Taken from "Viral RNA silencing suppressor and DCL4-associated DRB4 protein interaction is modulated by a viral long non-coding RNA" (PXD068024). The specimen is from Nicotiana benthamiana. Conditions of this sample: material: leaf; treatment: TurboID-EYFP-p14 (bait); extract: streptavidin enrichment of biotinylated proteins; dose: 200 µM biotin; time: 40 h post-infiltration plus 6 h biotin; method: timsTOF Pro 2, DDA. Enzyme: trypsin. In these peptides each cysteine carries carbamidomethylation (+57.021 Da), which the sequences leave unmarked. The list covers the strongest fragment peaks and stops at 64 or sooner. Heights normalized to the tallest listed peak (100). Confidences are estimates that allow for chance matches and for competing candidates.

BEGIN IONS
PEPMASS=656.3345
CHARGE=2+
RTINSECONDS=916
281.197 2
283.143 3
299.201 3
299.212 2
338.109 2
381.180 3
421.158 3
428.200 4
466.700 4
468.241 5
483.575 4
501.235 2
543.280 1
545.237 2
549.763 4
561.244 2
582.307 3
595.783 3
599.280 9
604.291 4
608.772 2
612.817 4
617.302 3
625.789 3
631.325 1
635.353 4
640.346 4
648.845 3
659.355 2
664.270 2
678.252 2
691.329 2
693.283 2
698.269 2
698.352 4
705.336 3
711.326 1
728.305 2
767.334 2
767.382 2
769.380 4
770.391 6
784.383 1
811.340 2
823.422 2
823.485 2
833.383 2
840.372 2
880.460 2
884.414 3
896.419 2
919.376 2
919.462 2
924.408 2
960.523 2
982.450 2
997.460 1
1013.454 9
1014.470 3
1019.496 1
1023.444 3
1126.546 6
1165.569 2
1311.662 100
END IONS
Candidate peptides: {"GKLEDAVMYGTK": "confident"}
Elemental formula: C57H94N14O19S; Monoisotopic mass: 1310.6540 Da; Mass error: +0.3 ppm; Matched intensity: 53%; Backbone bonds with an ion: 8 of 11; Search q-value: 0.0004; Observed mass: 1310.654 Da; Residues whose order the peaks leave open: G1-K2, Y9-T11
Assigned peaks: b(3)-H2O = 281.197 | b(3) = 299.212 | y(4) = 468.241 | b(5) = 543.280 | y(5) = 599.280 | y(6) = 698.352 | y(7) = 769.380 | y(8) = 884.414 | y(9) = 1013.454 | y(10) = 1126.546 | b(11) = 1165.569 | parent = 1311.662